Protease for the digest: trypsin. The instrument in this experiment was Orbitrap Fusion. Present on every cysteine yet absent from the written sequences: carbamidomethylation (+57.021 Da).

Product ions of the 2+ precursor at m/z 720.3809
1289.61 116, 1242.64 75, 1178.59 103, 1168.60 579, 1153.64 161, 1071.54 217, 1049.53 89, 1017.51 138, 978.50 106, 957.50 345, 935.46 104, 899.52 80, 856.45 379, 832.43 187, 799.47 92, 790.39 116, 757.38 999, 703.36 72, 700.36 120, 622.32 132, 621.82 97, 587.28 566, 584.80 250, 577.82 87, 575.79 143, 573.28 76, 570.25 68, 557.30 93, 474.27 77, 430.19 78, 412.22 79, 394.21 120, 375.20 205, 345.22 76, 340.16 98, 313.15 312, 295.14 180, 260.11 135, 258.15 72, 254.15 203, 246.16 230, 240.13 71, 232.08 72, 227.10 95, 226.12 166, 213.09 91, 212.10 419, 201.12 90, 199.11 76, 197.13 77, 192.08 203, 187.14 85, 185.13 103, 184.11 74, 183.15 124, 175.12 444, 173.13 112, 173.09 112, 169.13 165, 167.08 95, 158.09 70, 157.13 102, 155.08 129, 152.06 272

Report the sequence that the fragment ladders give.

Precursor: m/z 720.3809; charge: 2+; neutral mass: 1438.747 Da.

y ions read from the C-terminal end; the starting point is water plus a proton (19.018):
y1 175.12: +156.10 = R
y2 246.16: +71.04 = A
y3 375.20: +129.04 = E
y5 587.28: +212.08 = a gap (could be D + P, in either order)
y6 700.36: +113.08 = L/I
y7 757.38: +57.02 = G
y8 856.45: +99.07 = V
y9 957.50: +101.05 = T
y10 1071.54: +114.04 = N
y11 1168.60: +97.06 = P
From the last y ion up to MH+: 271.15 = an unassigned stretch

These singly charged ions give only part of the sequence: [gap 271.15]PNTVGL[gap 212.08]EAR. Leu and Ile weigh the same, so both are written L.

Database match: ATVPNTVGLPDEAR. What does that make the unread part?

271.15 = ATV (calculated 271.153)
212.08 = PD (calculated 212.080)
Whole peptide: calculated 1438.742 Da, measured 1438.747.

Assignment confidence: 0.99
Annotated peaks: 155.08 is b2-H2O; 158.09 is y1-NH3; 169.13 is int(VP-CO); 173.09 is b2; 173.13 is int(TV-CO); 175.12 is y1; 184.11 is int(PN-CO); 197.13 is int(VP); 201.12 is int(TV); 212.10 is int(PN); 213.09 is int(PD); 240.13 is int(TVG-H2O); 246.16 is y2; 254.15 is b3-H2O; 258.15 is int(TVG); 295.14 is int(PNT-H2O); 313.15 is int(PNT); 375.20 is y3; 412.22 is int(TVPN); 570.25 is y5-NH3; 584.80 is y11^2; 587.28 is y5; 700.36 is y6; 757.38 is y7; 856.45 is y8; 957.50 is y9; 1071.54 is y10; 1168.60 is y11